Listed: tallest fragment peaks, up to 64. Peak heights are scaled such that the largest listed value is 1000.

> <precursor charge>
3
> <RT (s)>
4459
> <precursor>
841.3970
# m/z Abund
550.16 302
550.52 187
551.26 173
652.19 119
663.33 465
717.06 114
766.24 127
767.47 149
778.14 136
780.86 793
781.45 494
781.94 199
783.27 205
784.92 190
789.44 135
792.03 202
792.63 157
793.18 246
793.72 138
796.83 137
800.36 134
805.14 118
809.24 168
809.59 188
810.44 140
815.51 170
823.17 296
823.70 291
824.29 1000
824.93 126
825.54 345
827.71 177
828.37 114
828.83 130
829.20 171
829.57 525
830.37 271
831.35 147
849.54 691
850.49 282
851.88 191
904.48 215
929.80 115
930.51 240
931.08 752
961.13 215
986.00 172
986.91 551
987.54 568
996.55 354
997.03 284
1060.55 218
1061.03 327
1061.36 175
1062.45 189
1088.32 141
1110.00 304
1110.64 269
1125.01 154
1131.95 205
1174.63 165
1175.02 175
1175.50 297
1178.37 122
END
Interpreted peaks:
y4 550.16
y5 663.33
y7 849.54
y13 2+ 805.14
y16 2+ 997.03
b13 2+ 780.86
b17 2+ 986.91
b18 2+ 1060.55
b19 2+ 1125.01
b20 2+ 1174.63
b16 2+ or y15-H2O 2+ 930.51
y7 13C 850.49
Shortlist: {"DVGEEDLRDLC[+57.0215]EEIGEIFEVR": "99%"}
PTMs: carbamidomethylation on C11 | Molecular formula: C106H168N28O41S | Error: +2.0 ppm | Matched intensity: 26% | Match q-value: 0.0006

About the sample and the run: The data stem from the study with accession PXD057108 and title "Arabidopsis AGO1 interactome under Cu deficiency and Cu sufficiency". Species of origin: Arabidopsis thaliana. Seedlings grown 12 days on Cu-sufficient or Cu-deficient plates; TST-AGO1 complexes purified on Strep-Tactin XT; short SDS-PAGE, in-gel trypsin digestion, C18 desalting; nanoLC C18 60 min gradient, Orbitrap Fusion positive DDA Top50 with CID ion-trap MS/MS. Sample conditions: strain: Col-0; material: seedlings; time: 12 days growth; extract: Strep-Tactin affinity purification of TST-AGO1 complexes. Digestion: trypsin. Instrument: Orbitrap Fusion (fragmentation by CID). Expect fragment mass errors of up to 0.5 m/z.